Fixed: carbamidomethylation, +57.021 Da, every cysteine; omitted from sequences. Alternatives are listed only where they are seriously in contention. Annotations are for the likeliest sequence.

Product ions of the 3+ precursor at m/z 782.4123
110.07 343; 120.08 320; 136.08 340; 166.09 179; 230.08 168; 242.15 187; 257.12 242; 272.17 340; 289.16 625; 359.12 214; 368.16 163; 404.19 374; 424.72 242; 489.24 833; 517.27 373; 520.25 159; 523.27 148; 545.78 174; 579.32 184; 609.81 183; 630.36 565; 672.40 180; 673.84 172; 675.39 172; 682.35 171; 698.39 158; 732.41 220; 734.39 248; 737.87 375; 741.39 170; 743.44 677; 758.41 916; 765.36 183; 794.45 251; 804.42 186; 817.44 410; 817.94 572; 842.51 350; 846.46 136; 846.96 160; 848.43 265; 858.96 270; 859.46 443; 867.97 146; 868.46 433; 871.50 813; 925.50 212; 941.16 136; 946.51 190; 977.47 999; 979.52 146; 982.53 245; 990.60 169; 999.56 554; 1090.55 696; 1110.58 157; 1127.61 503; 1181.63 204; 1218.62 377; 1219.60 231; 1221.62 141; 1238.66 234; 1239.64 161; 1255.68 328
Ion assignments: {"110.07": "imm(H)", "230.08": "int(DN)", "242.15": "int(IQ)", "257.12": "int(QQ)", "289.16": "y2", "368.16": "int(HET)", "404.19": "y3", "424.72": "b8(2+)", "489.24": "b9(2+)", "517.27": "y4", "520.25": "b5", "545.78": "b10(2+)", "609.81": "b11(2+)", "630.36": "y5", "673.84": "b12(2+)", "734.39": "b7", "737.87": "b13(2+)", "741.39": "y6-NH3", "758.41": "y6", "848.43": "b8", "871.50": "y7", "977.47": "b9", "982.53": "y8-NH3", "999.56": "y8", "1090.55": "b10", "1110.58": "y9-NH3", "1127.61": "y9", "1218.62": "b11", "1238.66": "y10-NH3", "1255.68": "y10"}
Call: PGVHETLNEIQQQLQLLDNR
Est. probability: 99%
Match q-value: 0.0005
Precursor neutral mass: 2344.215 Da
Stretches of unproven order: P1-E5, T6-L7, N19-R20

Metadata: The material is from Rattus norvegicus. Conditions of this sample: material: decellularized polycaprolactone fiber reinforced biotube. Proteolysis: trypsin. MS instrument: Orbitrap Fusion | fragmentation: HCD.